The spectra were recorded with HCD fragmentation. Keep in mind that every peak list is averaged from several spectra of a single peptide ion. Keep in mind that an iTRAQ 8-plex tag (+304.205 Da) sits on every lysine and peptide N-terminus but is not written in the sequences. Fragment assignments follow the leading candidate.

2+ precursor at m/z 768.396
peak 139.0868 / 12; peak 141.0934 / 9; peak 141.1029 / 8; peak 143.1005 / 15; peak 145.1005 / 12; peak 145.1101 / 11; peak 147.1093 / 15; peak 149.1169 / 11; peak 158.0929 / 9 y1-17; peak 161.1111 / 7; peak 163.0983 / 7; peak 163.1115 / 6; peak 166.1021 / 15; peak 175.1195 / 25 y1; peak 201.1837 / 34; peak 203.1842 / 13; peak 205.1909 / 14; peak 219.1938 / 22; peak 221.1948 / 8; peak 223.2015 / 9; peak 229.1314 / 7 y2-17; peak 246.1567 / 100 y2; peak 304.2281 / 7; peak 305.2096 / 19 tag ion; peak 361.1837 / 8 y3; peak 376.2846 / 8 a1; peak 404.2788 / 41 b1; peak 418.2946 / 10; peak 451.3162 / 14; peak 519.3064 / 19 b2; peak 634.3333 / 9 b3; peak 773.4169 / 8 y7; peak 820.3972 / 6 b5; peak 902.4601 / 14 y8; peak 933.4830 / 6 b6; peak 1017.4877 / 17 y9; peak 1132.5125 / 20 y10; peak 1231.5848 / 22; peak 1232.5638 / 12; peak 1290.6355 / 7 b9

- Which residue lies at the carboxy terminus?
  R, that is, arginine.

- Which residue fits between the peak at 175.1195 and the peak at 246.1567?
  The two peaks differ by 71.0372; this matches alanine (A), residue mass 71.0371.

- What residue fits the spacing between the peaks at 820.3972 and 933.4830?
  The peaks are 113.0858 apart, matching leucine or isoleucine (L/I) with residue mass 113.0841.

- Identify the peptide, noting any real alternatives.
  VN[Deamidated]DEGIIEDAR
Estimated probability: 99%
Alternative assignments: -

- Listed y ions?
  y1, y2, y3, y7, y8, y9 and y10.

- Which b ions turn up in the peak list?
  b1, b2, b3, b5, b6 and b9.